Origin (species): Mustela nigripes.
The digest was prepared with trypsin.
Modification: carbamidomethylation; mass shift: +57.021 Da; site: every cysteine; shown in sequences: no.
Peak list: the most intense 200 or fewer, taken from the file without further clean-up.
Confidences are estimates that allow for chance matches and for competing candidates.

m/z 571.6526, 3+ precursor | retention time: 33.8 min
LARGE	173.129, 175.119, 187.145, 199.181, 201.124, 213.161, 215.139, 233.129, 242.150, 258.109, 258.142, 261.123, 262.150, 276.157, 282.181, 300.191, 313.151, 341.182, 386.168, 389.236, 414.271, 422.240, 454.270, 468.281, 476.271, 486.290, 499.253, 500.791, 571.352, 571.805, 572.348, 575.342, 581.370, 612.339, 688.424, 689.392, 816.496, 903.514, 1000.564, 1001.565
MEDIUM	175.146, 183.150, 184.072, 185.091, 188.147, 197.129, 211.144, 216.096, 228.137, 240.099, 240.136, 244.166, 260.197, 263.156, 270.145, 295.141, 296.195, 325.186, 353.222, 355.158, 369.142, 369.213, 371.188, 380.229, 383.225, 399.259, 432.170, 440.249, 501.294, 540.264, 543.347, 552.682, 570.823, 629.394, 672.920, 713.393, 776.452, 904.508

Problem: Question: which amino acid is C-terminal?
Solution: It is lysine (K).

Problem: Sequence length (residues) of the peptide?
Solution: The peptide has 15 residues.

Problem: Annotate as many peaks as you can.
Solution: 276.157 = y2+ | 389.236 = y3+ | 476.271 = y4+ | 575.342 = y5+ | 688.424 = y6+ | 816.496 = y7+ | 903.514 = y8+ | 1000.564 = y9+ | 500.791 = y9++ | 242.150 = b2+ | 371.188 = b3+ | 499.253 = b4+ | 612.339 = b5+ | 713.393 = b6+ | 258.142 = y2-H2O+ | 282.181 = int(IVS-H2O) | 295.141 = int(PSQ-H2O) | 300.191 = int(IVS) | 313.151 = int(PSQ) | 386.168 = int(QEQ) | 440.249 = int(QLTP) | 501.294 = y9++ 13C | 1001.565 = y9+ 13C

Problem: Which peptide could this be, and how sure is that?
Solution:
1. IQEQLTPSQIVSLEK (firm, 99%)

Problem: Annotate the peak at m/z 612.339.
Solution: m/z 612.339 is due to b5+, that is, the first 5 residues (IQEQL), charge 1+.

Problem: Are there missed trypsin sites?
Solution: No, none.